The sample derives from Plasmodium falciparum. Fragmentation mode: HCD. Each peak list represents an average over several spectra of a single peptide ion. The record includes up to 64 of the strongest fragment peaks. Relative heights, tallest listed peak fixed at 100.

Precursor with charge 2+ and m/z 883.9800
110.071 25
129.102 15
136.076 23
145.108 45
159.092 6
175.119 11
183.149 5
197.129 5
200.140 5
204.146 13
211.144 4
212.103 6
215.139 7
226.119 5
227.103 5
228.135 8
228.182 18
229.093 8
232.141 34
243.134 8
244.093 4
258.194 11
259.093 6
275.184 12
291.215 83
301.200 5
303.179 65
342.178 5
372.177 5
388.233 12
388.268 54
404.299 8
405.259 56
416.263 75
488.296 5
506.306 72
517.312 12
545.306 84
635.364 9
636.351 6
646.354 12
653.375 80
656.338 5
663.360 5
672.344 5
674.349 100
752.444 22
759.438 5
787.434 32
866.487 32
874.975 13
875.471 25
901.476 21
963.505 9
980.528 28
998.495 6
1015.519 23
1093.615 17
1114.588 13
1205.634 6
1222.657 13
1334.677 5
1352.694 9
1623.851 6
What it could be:
1. (+144.10)-SALEELNNVFTNK(+144.10) [very high, 99%]
Calculated mass: 1765.9454 Da | Explained intensity: 86% | Bond coverage: 12 of 12 | Protein: Cytoadherence-linked asexual protein 3.1 (CLAG3.1, O77310) | Residues: 185-197 | Residues whose order the peaks leave open: none
Peak labels:
* 145.11 = intact tag
* 200.14 = internal-LN-CO
* 204.15 = a1
* 215.14 = internal-LE-CO
* 228.14 = internal-LN
* 229.09 = internal-NN
* 232.14 = b1
* 243.13 = internal-LE
* 259.09 = internal-EE
* 275.18 = a2
* 291.22 = y1
* 303.18 = b2
* 342.18 = internal-LNN
* 372.18 = internal-LEE
* 388.23 = y2-NH3
* 388.27 = a3
* 405.26 = y2
* 416.26 = b3
* 488.30 = y3-H2O
* 506.31 = y3
* 517.31 = a4
* 545.31 = b4
* 635.36 = y4-H2O
* 636.35 = y4-NH3
* 646.35 = a5
* 653.38 = y4
* 656.34 = b5-H2O
* 674.35 = b5
* 752.44 = y5
* 759.44 = a6
* 787.43 = b6
* 866.49 = y6
* 874.98 = precursor-H2O^2
* 875.47 = precursor-NH3^2
* 901.48 = b7
* 963.51 = y7-NH3
* 980.53 = y7
* 998.50 = b8-NH3
* 1015.52 = b8
* 1093.62 = y8
* 1114.59 = b9
* 1205.63 = y9-NH3
* 1222.66 = y9
* 1334.68 = y10-NH3